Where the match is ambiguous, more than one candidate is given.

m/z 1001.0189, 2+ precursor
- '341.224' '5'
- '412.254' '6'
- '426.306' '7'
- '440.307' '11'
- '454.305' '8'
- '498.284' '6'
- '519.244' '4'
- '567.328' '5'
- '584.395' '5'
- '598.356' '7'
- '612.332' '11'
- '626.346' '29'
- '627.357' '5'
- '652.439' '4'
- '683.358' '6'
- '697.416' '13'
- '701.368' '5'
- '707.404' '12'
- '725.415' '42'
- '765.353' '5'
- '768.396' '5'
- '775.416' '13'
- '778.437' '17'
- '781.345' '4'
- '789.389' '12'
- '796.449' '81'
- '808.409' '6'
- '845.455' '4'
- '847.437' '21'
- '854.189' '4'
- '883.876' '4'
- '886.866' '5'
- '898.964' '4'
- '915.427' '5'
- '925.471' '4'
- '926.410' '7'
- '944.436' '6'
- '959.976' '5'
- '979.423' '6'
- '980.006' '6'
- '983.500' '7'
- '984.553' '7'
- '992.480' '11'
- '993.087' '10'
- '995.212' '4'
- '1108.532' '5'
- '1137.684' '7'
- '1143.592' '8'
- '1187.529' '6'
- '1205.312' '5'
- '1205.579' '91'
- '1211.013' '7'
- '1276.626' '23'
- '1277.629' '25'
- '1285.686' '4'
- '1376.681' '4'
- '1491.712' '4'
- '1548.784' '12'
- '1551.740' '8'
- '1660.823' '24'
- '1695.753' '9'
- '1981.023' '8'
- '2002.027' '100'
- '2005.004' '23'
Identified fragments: 1205.579 y11 | 796.449 b9 | 725.415 b8 | 626.346 b7 | 1277.629 y12 13C | 1660.823 y16 | 1276.626 y12 | 847.437 y8 | 778.437 b9-H2O | 697.416 a8 | 707.404 b8-H2O | 454.305 b5 | 598.356 a7 | 426.306 a5 | 341.224 b4 | 1108.532 y10 | 701.368 y7-NH3
Best hit: GGLLLGDVAPNFEANTTVGR, 0.90
Formula: C87H141N25O29 | Theoretical neutral mass: 2000.0327 Da | Error: -4.7 ppm | Matched intensity: 50% | Bonds covered: 7 of 19 | Source protein: Peroxiredoxin-6 (PRDX6, P30041) | Species: Homo sapiens

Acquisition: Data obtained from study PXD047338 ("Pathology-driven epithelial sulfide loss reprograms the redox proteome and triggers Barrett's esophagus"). Derived from Homo sapiens. Sample conditions: material: esophageal biopsy. Digestion enzyme: trypsin. Instrument | timsTOF Pro 2.